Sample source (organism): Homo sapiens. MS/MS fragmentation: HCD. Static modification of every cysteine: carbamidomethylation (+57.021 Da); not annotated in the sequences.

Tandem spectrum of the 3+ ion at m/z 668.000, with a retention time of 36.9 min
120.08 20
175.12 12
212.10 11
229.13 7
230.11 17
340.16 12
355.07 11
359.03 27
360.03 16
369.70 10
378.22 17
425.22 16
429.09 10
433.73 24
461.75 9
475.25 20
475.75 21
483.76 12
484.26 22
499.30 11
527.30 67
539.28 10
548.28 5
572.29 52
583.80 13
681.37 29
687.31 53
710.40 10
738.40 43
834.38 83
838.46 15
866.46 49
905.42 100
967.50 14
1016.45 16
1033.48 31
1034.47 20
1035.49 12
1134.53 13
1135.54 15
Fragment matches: 120.08 (immonium F); 175.12 (y1+); 212.10 (internal PGG); 230.11 (internal QT); 340.16 (internal PGGQ); 425.22 (y3+); 572.29 (y4+); 687.31 (y5+); 834.38 (y6+); 905.42 (y7+); 1016.45 (y8-NH3+); 1033.48 (y8+); 1134.53 (y9+); 1135.54 (y9+ isotope)
Top hit: TLKGEPGGQTQAFDFYSR
Estimated confidence: strong
Next best: -
Calculated monoisotopic mass: 2000.9592 Da
Matched intensity: 47%
Backbone bonds with an ion: 8 of 17
Neutral mass: 2000.978 Da
Residues the ladder does not order: T1-Q9, Y16-S17